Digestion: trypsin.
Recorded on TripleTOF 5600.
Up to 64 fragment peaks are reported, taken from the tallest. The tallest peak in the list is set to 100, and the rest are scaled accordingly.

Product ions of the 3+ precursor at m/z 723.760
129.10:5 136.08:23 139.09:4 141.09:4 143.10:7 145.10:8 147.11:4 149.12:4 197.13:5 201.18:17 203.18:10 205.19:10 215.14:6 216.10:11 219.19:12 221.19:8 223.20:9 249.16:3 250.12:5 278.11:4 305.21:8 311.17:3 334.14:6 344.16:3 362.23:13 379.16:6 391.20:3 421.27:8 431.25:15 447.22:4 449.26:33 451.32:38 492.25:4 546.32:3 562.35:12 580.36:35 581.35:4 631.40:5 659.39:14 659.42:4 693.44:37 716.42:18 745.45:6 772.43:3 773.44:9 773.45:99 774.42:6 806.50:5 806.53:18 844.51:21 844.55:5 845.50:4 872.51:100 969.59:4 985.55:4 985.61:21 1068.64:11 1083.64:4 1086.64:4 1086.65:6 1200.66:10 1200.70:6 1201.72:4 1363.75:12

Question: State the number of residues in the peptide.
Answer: Number of residues: 15.

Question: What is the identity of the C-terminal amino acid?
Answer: The residue is lysine (K).

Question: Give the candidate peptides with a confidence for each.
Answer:
- [iTRAQ8plex]-GSPLGGVITNYLLEK[iTRAQ8plex]: 99%

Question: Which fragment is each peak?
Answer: 136.08 = immonium Y, 197.13 = int(IT-H2O), 215.14 = int(IT), 216.10 = int(TN), 250.12 = int(NY-CO), 278.11 = int(NY), 362.23 = b1, 379.16 = int(TNY), 391.20 = int(NYL), 421.27 = a2, 431.25 = b2-H2O, 449.26 = b2, 451.32 = y1, 546.32 = b3, 562.35 = y2-H2O, 580.36 = y2, 659.39 = b4, 693.44 = y3, 716.42 = b5, 745.45 = a6, 773.45 = b6, 806.53 = y4, 844.51 = a7, 872.51 = b7, 969.59 = y5, 985.61 = b8, 1068.64 = b9-H2O, 1083.64 = y6, 1086.65 = b9, 1200.70 = b10, 1363.75 = b11

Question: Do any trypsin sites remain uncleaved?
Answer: There are none.

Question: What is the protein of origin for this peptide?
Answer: Unconventional myosin-Ia (MYO1A, A0ABI7Y613), residues 278 to 292.

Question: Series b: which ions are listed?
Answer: b1, b2, b3, b4, b5, b6, b7, b8, b9, b10 and b11.

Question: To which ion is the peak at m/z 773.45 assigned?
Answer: The signal at m/z 773.45 corresponds to b6, namely the first 6 residues (GSPLGG), charge 1+.